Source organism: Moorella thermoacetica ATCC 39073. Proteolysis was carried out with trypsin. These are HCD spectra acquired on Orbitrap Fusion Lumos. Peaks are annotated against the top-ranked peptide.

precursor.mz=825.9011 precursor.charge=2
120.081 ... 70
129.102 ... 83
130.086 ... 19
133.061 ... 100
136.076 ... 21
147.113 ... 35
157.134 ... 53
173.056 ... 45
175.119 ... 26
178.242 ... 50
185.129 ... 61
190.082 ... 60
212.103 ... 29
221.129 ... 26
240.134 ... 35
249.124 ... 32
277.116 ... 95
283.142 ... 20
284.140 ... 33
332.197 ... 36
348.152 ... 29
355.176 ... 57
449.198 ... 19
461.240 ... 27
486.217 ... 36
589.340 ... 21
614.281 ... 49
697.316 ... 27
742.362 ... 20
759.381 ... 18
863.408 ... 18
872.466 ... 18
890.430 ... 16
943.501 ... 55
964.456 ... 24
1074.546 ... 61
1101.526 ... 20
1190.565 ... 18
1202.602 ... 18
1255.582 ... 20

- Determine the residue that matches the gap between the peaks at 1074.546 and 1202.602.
  The spacing of 128.056 matches glutamine (Q), whose residue mass is 128.059.

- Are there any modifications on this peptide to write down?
  No, none.

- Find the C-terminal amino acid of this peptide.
  N = asparagine.

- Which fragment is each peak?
  133.061 -> y1, 190.082 -> y2, 277.116 -> y3, 348.152 -> y4, 449.198 -> y5, 1190.565 -> y11, 185.129 -> b2, 332.197 -> b3, 461.240 -> b4, 589.340 -> b5, 872.466 -> b7, 943.501 -> b8, 1074.546 -> b9, 1202.602 -> b10, 173.056 -> y2-NH3, 157.134 -> a2, 284.140 -> int. PW, 355.176 -> int. PWA, 486.217 -> int. PWAM, 120.081 -> imm(F)

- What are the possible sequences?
  1) LAFEKPWAMQTASGN (prob. 0.99)

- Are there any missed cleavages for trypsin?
  There are none.

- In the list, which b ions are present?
  b2, b3, b4, b5, b7, b8, b9 and b10.

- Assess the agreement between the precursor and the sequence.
  A theoretical m/z of 825.9009 puts the error at +0.3 ppm.

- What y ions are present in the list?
  y1, y2, y3, y4, y5 and y11.